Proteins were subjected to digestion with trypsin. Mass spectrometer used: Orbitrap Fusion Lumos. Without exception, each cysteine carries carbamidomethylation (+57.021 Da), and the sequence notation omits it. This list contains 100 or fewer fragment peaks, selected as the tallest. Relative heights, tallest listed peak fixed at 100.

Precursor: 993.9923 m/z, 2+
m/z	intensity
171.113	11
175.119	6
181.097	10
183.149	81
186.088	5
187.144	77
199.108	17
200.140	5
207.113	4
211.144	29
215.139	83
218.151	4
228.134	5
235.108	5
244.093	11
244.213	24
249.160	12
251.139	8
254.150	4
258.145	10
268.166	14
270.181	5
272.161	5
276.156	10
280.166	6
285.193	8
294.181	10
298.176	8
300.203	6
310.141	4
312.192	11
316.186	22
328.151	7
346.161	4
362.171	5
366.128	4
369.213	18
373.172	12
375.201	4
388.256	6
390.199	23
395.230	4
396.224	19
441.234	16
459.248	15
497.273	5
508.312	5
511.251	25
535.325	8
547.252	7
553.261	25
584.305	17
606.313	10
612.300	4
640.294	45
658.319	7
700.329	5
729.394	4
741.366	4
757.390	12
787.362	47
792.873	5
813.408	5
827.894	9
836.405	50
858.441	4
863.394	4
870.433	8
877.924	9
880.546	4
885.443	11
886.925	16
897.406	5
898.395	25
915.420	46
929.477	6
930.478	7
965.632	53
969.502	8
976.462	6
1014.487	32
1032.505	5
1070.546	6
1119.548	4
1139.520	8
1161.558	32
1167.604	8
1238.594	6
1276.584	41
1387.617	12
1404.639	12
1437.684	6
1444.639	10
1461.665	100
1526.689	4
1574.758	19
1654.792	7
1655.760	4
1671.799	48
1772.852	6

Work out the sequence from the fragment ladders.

The precursor appears at m/z 993.9923 with charge 2+; its neutral mass is 1985.970 Da.

y ions in order from the C-terminus, measured from water plus a proton (19.018):
y2 276.156: +257.138 = a gap consistent with E + K, or R + T
y3 390.199: +114.043 = N
y4 553.261: +163.062 = Y
y5 640.294: +87.033 = S
y6 787.362: +147.068 = F
y7 915.420: +128.058 = Q
y8 1014.487: +99.067 = V
y9 1161.558: +147.071 = F
y10 1276.584: +115.026 = D
y11 1404.639: +128.055 = Q
y12 1461.665: +57.026 = G
y13 1574.758: +113.093 = L/I
y14 1671.799: +97.041 = P
y15 1772.852: +101.053 = T
Last y -> MH+ (whole peptide): 214.13 = a gap consistent with L/I + T

b series (read from the N-terminus; start 1.007, a proton):
b2 215.139: +214.132 = a gap consistent with L/I + T
b3 316.186: +101.047 = T

From these steps alone: [214.132 Da]TPLGQDFVQFSYN[257.138 Da]. I and L are not distinguished.

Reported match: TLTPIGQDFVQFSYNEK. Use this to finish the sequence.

Gap 214.132 -> TL (214.132)
Gap 257.138 -> EK (257.138)
The whole peptide comes to 1985.973 Da, against 1985.970 measured.

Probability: 99%
Annotated peaks:
276.156: y2+
390.199: y3+
553.261: y4+
640.294: y5+
787.362: y6+
915.420: y7+
1014.487: y8+
1161.558: y9+
1276.584: y10+
1404.639: y11+
1461.665: y12+
1574.758: y13+
1671.799: y14+
836.405: y14++
1772.852: y15+
886.925: y15++
215.139: b2+
316.186: b3+
258.145: y2-H2O+
373.172: y3-NH3+
897.406: y7-H2O+
898.395: y7-NH3+
1387.617: y11-NH3+
1444.639: y12-NH3+
827.894: y14-NH3++
877.924: y15-H2O++
298.176: b3-H2O+
395.230: b4-H2O+
508.312: b5-H2O+
187.144: a2+
171.113: int(IG)
181.097: int(TP-H2O)
183.149: int(PI-CO)
186.088: int(GQ)
199.108: int(TP)
200.140: int(VQ-CO)
207.113: int(FS-CO)
211.144: int(PI)
228.134: int(VQ)
235.108: int(FS)
244.093: int(QD)
268.166: int(PIG)
294.181: int(LTP-H2O)
312.192: int(LTP)
362.171: int(DFV)
369.213: int(TPIG)
375.201: int(FVQ)
396.224: int(PIGQ)
511.251: int(PIGQD)
658.319: int(PIGQDF)